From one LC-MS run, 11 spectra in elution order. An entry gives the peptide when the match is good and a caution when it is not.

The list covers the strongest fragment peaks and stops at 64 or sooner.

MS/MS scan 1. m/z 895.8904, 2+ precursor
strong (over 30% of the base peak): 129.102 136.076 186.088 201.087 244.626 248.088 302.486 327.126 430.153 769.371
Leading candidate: AENDTQPIDTLDTQND with an M+1 precursor, uncertain, 55%
Assigned peaks:
mz,ion
201.087,b2
248.088,y2
430.153,b4

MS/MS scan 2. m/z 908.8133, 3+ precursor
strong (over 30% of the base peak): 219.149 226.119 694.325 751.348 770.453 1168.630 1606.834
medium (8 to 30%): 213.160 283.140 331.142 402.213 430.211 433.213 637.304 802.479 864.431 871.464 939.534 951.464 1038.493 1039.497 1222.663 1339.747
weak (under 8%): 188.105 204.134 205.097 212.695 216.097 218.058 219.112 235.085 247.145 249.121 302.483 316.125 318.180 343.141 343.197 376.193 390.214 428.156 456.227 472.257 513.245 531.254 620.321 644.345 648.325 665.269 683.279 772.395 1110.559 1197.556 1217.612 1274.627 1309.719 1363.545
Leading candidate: FVPGAGFTLQVPEASPWHGKEITVR with an M+1 precursor, favoured, 80% or FVPGAGFTLQ[Deamidated]VPEASPWHGKEITVR, outside chance, 10%
The extra dalton could be deamidation or an isotope peak.
Assigned peaks, taking the likeliest candidate:
mz,ion
219.149,a2
247.145,b2
472.257,b5
802.479,y7
939.534,y8
1222.663,y10
1309.719,y11
1606.834,y14

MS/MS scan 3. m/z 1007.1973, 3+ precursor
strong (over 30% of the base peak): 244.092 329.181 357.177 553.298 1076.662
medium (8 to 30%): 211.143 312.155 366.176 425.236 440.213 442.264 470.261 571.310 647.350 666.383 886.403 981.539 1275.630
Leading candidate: GADILTLEEDPQGPFFPDKQPRPPVVR with an M+1 precursor, uncertain, 60%
Assigned peaks:
mz,ion
244.092,b3
329.181,a4
357.177,b4
442.264,a5
470.261,b5
553.298,b6-H2O
571.310,b6
666.383,b7-H2O
981.539,y17^2+
1076.662,y9

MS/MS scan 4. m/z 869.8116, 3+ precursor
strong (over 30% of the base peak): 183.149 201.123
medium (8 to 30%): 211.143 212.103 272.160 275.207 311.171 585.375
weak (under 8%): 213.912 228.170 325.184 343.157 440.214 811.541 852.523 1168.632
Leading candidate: SIAPLNDLLSQERQDDLLPNVKK with an M+1 precursor, uncertain, 50% or SIAPLN[Deamidated]DLLSQERQDDLLPNVKK, outside chance, 5%
The extra dalton could be deamidation or an isotope peak.
Assigned peaks, taking the likeliest candidate:
mz,ion
183.149,internal PL-CO
201.123,b2
211.143,internal PL
212.103,internal PN
228.170,internal VK
272.160,b3
275.207,y2
311.171,internal PNV
325.184,internal PLN
440.214,internal PLND
585.375,y5
811.541,y7

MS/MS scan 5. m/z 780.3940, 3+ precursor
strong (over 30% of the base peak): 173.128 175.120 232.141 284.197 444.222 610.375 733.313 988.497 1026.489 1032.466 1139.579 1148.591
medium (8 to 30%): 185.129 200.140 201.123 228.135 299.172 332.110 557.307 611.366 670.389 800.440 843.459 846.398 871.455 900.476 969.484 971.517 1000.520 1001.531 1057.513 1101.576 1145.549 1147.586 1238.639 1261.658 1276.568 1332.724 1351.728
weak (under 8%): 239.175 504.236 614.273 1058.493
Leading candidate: TVGDTHGREVLAMATELLPDGR with an M+1 precursor, probable, 90%
Assigned peaks:
mz,ion
173.128,a2
175.120,y1
201.123,b2
232.141,y2
284.197,internal VLA
444.222,y4
557.307,y5
670.389,y6
900.476,y8
971.517,y9
1147.586,b11-H2O
1148.591,b11-NH3

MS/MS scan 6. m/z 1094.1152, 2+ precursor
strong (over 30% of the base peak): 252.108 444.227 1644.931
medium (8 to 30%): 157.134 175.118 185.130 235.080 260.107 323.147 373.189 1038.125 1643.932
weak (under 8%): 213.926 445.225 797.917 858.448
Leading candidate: MQLAVPGIHNAINAAGAVAVLR with an M+1 precursor, uncertain, 50%
Assigned peaks:
mz,ion
175.118,y1
260.107,b2
323.147,internal HNA
373.189,b3
444.227,b4
1643.932,y17
1644.931,y17 iso1

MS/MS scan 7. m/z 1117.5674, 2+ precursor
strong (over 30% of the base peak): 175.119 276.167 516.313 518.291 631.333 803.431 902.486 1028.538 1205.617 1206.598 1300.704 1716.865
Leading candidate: SRFEWGLITDVQAPDLETR with an M+1 precursor, uncertain, 60%
Assigned peaks:
mz,ion
175.119,y1
276.167,y2
518.291,y4
1028.538,y9

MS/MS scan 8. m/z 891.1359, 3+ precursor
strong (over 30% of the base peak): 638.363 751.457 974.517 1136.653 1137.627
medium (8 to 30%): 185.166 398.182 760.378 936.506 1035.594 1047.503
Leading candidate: REPVGVIGQVTPWNYPLNM[Oxidation]AVWK with an M+1 precursor, uncertain, 55%
Assigned peaks:
mz,ion
398.182,internal PWN
638.363,b6
751.457,b7
974.517,y8
1035.594,b10
1136.653,b11

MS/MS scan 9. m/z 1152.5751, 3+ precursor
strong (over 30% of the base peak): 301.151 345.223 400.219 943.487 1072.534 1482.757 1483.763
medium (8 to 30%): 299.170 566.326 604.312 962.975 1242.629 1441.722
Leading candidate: TGAAVIALMEVDPANIHM[Oxidation]YGAAAVEPLEGSDAVR with an M+1 precursor, outside chance, 30% or TGAAVIALM[Oxidation]EVDPANIHMYGAAAVEPLEGSDAVR with an M+1 precursor, outside chance, 25%
The doubt is over which residue is modified.
Assigned peaks, taking the likeliest candidate:
mz,ion
299.170,internal ANI
301.151,b4
345.223,y3
400.219,b5
566.326,b7-H2O
604.312,y6
943.487,y9
1072.534,y10
1242.629,y12
1441.722,y15

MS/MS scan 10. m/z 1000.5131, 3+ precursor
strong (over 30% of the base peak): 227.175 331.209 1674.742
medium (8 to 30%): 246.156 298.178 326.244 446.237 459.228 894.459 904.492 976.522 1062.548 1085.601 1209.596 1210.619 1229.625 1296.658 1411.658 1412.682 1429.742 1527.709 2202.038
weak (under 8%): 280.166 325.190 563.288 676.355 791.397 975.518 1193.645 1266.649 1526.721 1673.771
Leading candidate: ARAIVHQPQILVFDDSFSALDLTTDAR, probable, 90%
Assigned peaks:
mz,ion
246.156,y2
326.244,internal ILV
563.288,y5
676.355,y6
791.397,y7
975.518,y9
1062.548,y10
1209.596,y11
1210.619,b22-NH3^2+
1296.658,y12
1411.658,y13
1526.721,y14
1673.771,y15

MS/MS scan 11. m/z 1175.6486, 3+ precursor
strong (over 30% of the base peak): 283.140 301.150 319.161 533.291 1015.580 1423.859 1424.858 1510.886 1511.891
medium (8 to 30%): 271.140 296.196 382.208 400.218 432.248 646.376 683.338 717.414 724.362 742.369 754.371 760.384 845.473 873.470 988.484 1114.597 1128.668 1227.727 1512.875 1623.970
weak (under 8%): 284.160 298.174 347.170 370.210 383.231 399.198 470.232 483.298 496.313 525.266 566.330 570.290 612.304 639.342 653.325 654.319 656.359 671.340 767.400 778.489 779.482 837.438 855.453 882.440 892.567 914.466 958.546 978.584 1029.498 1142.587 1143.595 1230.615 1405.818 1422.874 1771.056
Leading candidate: AQTVSTTAIDPTVAAGAAQFLSPVVLGLQALTIN[Deamidated]GK, probable, 95%
Assigned peaks:
mz,ion
271.140,internal AAQ
283.140,b3-H2O
284.160,internal SPV
296.196,internal PVV
298.174,internal PTV
301.150,b3
319.161,y3
347.170,internal AQF
370.210,internal GLQA
382.208,b4-H2O
383.231,internal SPVV
400.218,b4
432.248,y4
533.291,y5
570.290,b6-H2O
646.376,y6
671.340,b7-H2O
717.414,y7
742.369,b8-H2O
760.384,b8
845.473,y8
855.453,b9-H2O
873.470,b9
958.546,y9
988.484,b10
1015.580,y10
1128.668,y11
1227.727,y12
1423.859,y14
1424.858,y14 iso1
1510.886,y15
1511.891,y15 iso1
1623.970,y16
1771.056,y17

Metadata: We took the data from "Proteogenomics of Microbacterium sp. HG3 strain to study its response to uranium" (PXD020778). Sample from Microbacterium sp. The sample: strain: HG3. Proteolytic enzyme: trypsin. The experiment used Q Exactive HF as its mass spectrometer.